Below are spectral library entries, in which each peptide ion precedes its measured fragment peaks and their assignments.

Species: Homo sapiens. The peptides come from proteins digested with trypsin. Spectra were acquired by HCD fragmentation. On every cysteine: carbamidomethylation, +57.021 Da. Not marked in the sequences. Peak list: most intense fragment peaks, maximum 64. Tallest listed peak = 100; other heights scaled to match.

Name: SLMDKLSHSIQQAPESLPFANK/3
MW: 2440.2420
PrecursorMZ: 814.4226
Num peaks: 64
101.071 17 immonium Q
104.053 14 immonium M
110.071 12 immonium H
120.081 13 immonium F
129.102 34 y1-H2O
130.086 7 y1-NH3
136.075 9
147.112 10 y1
173.128 100 a2
199.107 13 PE-CO internal
201.123 64 b2
215.138 11
217.133 6 PF-CO internal
226.118 9
227.102 22 PE internal
240.097 8
244.128 8 y2-NH3
245.129 9 PF internal
257.123 8 QQ internal
261.155 18 y2
296.123 7 PES-H2O internal
314.132 8 PES internal
316.165 6 PFA internal
323.207 7
328.156 6
332.194 12 y3
427.219 7 PESL internal
430.207 7 PFAN internal
447.189 7 b4
456.733 6 b8²⁺
491.244 12 b9-H2O²⁺
500.248 17 b9²⁺
501.765 28 y9²⁺
542.794 9
556.789 6 b10²⁺
559.287 10 y5-NH3
565.302 6
566.367 13
576.313 85 y5
620.819 21 b11²⁺
629.332 11
656.335 7 y12-H2O²⁺
676.342 6 b12-NH3²⁺
684.851 17 b12²⁺
689.398 8 y6
711.862 7 b13-NH3²⁺
712.354 7
720.368 18 b13²⁺
775.396 7 b7
776.427 19 y7
905.472 10 y8
912.458 10 b8
985.503 6 y9-NH3
999.492 8 b9
1002.523 92 y9
1055.545 6 b19²⁺
1073.562 22 y10
1094.574 7 b10-H2O
1112.575 14 b10
1184.593 7 y11-NH3
1201.624 7 y11
1240.630 10 b11
1439.745 9 b13
1440.724 7
Certainty: secure

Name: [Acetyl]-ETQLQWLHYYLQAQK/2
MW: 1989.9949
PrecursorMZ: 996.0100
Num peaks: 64
110.072 23 immonium H
129.103 20 y1-H2O
130.087 13 y1-NH3
136.077 21 immonium Y
147.114 37 y1
169.134 14
172.061 18 b1
175.120 15
197.129 20
212.103 13 TQ-H2O internal
216.099 19
221.105 35
230.114 88 TQ internal
249.099 83
254.151 13
257.161 21 y2-H2O
258.146 22 y2-NH3
267.109 94
272.125 17
275.172 20 y2
346.209 63 y3
362.183 34
380.196 76
383.157 59 b3-H2O
401.169 59 b3
471.259 15 TQLQ internal
474.270 14 y4
514.254 93 b4
577.271 16
587.355 22 y5
595.287 17
642.320 16 b5
651.363 20
708.369 34
708.780 19
733.369 14
750.416 40 y6
752.407 13
780.405 15
796.426 19
819.397 18
828.390 50 b6
893.488 15
901.282 13
906.432 15
910.989 16
913.478 39 y7
924.445 16 b7-NH3
986.998 17 precursor-H2O²⁺
987.497 43 precursor-NH3²⁺
1004.480 14
1050.540 100 y8
1052.518 14
1163.631 52 y9
1164.619 18
1238.039 12
1241.607 17 b9
1349.705 66 y10
1404.647 18 b10
1460.737 19 y11-NH3
1477.779 20 y11
1478.764 18
1517.766 21 b11
1717.831 22
Certainty: secure